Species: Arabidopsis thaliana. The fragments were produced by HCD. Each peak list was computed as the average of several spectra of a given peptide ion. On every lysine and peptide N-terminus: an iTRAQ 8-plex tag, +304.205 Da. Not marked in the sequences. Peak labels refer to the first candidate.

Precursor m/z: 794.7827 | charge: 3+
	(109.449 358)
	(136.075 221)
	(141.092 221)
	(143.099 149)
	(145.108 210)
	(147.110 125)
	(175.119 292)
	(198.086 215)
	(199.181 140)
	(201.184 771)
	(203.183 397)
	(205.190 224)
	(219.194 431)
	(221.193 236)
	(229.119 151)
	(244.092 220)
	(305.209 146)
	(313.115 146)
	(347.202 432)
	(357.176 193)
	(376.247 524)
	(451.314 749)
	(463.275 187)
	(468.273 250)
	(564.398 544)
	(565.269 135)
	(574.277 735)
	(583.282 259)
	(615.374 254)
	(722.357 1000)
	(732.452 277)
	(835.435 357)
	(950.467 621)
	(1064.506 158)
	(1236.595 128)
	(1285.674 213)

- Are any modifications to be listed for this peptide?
  No modifications to list.

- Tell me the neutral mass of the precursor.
  The calculation (m/z − 1.00728) × 3 returns 2381.326 Da.

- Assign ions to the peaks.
  451.314 y1, 564.398 y2, 376.247 b1, 463.275 b2, 722.357 b5, 835.435 b6, 950.467 b7, 1064.506 b8, 1236.595 b10, 357.176 internal IDQ, 305.209 cleaved tag

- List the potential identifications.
  ASSGDLDNTAIIDQILK 99%

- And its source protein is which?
  Probable cytosolic oligopeptidase A (CYOP, Q949P2), residues 256 to 272 (other genes whose proteins hold it: 1).

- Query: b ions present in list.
  b1, b2, b5, b6, b7, b8 and b10.

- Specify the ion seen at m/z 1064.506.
  The annotation at m/z 1064.506 is b8, which stands for the first 8 residues (ASSGDLDN), charge 1+.